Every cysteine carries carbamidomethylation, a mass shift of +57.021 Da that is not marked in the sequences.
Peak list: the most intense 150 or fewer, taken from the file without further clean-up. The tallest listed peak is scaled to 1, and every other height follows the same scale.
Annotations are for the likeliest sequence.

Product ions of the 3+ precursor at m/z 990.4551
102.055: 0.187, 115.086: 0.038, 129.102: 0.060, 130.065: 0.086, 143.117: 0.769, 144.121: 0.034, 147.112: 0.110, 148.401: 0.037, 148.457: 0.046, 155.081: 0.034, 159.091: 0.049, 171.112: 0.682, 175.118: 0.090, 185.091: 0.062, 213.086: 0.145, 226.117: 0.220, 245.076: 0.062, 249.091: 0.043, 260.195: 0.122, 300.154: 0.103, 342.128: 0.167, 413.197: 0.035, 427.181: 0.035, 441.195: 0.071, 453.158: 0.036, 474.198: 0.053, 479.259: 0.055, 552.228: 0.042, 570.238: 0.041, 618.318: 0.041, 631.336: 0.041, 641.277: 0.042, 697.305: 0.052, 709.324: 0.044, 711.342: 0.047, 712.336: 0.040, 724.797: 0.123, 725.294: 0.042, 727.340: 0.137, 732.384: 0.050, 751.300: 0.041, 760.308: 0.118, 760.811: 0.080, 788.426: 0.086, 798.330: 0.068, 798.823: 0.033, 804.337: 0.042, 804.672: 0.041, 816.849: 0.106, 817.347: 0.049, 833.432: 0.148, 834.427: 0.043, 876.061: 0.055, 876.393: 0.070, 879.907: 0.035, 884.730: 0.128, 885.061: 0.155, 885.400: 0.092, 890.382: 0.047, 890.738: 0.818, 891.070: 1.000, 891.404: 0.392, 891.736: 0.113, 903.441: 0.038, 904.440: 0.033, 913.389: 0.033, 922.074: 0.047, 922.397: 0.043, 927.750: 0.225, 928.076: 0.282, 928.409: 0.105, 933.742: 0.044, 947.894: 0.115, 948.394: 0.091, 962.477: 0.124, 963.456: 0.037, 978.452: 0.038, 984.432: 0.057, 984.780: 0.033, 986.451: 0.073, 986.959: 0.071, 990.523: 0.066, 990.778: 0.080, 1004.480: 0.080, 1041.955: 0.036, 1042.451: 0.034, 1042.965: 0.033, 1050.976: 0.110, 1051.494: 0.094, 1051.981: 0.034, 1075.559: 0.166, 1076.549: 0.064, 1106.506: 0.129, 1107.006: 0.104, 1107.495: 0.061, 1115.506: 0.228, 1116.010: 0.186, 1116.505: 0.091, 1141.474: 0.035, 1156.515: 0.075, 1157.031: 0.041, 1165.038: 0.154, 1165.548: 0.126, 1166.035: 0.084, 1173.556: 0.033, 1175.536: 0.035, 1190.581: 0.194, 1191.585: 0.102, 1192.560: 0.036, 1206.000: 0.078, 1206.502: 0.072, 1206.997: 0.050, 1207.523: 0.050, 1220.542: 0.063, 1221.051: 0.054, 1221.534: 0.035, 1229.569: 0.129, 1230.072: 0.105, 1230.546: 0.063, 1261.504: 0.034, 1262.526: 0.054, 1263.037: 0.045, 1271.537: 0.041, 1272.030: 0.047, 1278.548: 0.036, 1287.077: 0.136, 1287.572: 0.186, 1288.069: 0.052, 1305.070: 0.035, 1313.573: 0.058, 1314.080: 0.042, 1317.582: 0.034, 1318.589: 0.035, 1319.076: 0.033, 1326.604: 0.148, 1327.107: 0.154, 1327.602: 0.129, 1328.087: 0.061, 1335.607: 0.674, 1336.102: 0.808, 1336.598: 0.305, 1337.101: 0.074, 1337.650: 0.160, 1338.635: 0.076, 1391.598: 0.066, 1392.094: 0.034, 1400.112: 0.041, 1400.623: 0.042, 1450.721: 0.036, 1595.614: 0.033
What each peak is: none made
Top candidate: not identified
Observed mass: 2968.343 Da

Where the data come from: Biological source: Marchantia polymorpha. Experimental condition: run type: fraction series; material: thallus with rhizoids; pooled conditions: Tak-1, Tak-2, Mpfer-1, Mpmri-1; extract: strong cation exchange fractionation; fraction: SCX fraction 7. Proteolysis was carried out with trypsin. The instrument was Q Exactive Plus, and the fragmentation method was HCD.